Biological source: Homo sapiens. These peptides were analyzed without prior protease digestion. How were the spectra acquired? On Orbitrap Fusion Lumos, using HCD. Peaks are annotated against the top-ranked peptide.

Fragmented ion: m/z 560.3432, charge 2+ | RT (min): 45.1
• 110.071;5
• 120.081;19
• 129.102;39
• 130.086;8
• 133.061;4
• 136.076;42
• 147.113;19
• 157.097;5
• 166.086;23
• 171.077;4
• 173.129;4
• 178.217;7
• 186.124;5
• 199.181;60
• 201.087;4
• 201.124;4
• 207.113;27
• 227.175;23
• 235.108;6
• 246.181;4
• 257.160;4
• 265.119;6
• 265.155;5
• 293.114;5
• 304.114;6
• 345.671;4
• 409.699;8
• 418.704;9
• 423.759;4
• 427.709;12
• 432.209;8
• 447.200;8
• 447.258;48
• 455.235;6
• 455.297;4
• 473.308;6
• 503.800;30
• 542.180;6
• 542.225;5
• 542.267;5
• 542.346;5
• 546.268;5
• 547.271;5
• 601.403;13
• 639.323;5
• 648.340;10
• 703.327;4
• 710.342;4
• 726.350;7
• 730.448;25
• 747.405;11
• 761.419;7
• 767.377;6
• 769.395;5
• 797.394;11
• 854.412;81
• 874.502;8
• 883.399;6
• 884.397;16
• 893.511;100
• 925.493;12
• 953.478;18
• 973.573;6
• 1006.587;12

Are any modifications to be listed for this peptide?
Nope.

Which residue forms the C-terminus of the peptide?
Lysine, written K.

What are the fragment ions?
{"147.113": "y1", "246.181": "y2", "473.308": "y4", "601.403": "y5", "730.448": "y6", "893.511": "y7", "447.258": "y7(2+)", "1006.587": "y8", "503.800": "y8(2+)", "227.175": "b2", "761.419": "b6", "874.502": "b7", "973.573": "b8", "129.102": "y1-H2O", "130.086": "y1-NH3", "455.297": "y4-H2O", "199.181": "a2", "265.119": "YE-CO internal", "293.114": "YE internal", "136.076": "Imm-Y"}

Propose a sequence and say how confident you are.
LLYEKNLVK (confident)